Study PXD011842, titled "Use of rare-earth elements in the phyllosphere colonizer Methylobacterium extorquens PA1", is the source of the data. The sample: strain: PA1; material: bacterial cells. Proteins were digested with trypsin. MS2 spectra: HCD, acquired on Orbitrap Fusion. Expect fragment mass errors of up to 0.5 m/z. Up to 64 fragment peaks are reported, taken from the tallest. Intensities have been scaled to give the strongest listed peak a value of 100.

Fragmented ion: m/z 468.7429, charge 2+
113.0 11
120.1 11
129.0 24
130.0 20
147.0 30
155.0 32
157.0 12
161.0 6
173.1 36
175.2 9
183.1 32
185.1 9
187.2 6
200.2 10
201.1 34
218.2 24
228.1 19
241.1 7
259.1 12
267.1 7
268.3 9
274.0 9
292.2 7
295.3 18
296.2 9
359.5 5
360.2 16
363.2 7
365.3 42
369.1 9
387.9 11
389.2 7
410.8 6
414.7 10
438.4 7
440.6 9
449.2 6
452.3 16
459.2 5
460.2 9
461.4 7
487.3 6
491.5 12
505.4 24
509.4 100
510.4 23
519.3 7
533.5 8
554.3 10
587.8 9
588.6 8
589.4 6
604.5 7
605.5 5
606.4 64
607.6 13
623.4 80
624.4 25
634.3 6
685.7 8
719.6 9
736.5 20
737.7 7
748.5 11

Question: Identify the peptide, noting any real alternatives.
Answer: EALNGSFAK - 99%

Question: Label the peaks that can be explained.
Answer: Imm-F at 120.1, a2 at 173.1, b2-H2O at 183.1, y2-H2O at 200.2, b2 at 201.1, y2 at 218.2, y3 at 365.3, y4 at 452.3, y5 at 509.4, y5+i at 510.4, b6-H2O at 554.3, y6 at 623.4, y6+i at 624.4, y7 at 736.5, y7+i at 737.7

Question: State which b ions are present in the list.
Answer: b2.

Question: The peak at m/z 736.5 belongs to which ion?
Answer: m/z 736.5, ion y7, the last 7 residues (LNGSFAK), charge 1+.

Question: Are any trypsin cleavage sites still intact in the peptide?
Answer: There are none.

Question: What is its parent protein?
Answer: Phosphoenolpyruvate carboxylase (ppc, A0A1S1P929), residues 103 to 111.